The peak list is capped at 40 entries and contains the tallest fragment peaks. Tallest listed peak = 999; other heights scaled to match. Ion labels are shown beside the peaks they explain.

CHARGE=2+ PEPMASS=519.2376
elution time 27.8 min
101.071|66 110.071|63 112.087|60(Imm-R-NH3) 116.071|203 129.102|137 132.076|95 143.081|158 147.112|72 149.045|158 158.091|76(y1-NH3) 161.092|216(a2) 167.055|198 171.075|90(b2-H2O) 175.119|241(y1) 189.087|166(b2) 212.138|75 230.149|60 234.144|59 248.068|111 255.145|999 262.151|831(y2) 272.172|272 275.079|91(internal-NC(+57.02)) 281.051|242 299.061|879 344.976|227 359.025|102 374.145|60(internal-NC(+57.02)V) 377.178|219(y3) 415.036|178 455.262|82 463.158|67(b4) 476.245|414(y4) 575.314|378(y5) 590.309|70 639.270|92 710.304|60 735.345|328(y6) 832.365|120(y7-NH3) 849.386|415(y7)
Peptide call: STNC(+57.02)VVDSR
Certainty: 99%
Alternatives: none
PTMs: carbamidomethylation on C4
Explained intensity: 45%
Protein match: Guanylyl cyclase C (Gucy2c, Q3UWA6)
Species: Mus musculus
Precursor neutral mass: 1036.461 Da
Residues the ladder does not order: S1-T2

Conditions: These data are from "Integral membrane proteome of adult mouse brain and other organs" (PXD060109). Derived from Mus musculus. Recorded for this sample: genotype: wild type; material: intestine; extract: integral membrane fraction (carbonate-extracted); time: adult. Proteins were digested with trypsin.